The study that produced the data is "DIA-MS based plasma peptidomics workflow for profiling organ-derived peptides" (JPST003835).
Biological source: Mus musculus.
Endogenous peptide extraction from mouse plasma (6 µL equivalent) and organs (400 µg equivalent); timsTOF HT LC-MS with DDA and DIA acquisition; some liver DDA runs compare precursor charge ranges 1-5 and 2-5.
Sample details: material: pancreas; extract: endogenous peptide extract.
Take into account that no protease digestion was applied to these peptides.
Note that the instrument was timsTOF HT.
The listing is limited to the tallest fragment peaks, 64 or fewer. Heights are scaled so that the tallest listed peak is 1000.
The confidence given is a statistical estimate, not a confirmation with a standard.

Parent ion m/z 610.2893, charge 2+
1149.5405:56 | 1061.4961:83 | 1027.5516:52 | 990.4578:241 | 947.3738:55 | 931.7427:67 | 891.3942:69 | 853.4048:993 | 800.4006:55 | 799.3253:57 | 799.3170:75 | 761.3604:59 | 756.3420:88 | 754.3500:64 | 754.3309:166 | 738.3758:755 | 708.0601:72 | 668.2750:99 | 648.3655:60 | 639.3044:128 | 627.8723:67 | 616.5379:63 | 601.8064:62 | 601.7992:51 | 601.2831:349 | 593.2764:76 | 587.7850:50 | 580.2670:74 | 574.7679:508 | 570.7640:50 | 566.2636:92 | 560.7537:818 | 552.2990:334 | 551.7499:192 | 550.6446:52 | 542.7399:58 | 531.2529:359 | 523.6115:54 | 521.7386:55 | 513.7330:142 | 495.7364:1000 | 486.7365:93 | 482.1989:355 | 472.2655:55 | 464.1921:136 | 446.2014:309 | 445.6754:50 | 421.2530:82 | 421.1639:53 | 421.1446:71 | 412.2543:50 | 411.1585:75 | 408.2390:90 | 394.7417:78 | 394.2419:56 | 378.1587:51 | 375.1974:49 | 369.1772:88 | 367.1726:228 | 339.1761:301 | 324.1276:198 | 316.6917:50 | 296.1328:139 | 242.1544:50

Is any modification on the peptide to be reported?
No, none.

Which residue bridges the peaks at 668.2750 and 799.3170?
The observed gap, 131.0420, agrees with the residue mass of methionine (M), 131.0405.

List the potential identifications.
ASAHDWMFRV
Reliability: near certain

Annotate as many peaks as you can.
421.2530 y3 +FRV; 552.2990 y4 +M; 738.3758 y5 +W; 853.4048 y6 +D; 990.4578 y7 +H; 495.7364 y7 2+; 1061.4961 y8 +A; 531.2529 y8 2+; 574.7679 y9 2+ +S; 367.1726 b4; 482.1989 b5 +D; 668.2750 b6 +W; 799.3170 b7 +M; 551.7499 b9 2+ +FR; 486.7365 y7-H2O 2+; 566.2636 y9-NH3 2+; 464.1921 b5-H2O; 542.7399 b9-H2O 2+; 339.1761 a4; 601.2831 precursor-H2O 2+; 296.1328 SAH internal; 324.1276 AHD internal

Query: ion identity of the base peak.
m/z 495.7364 is due to y7 2+, that is, the last 7 residues (HDWMFRV), charge 2+.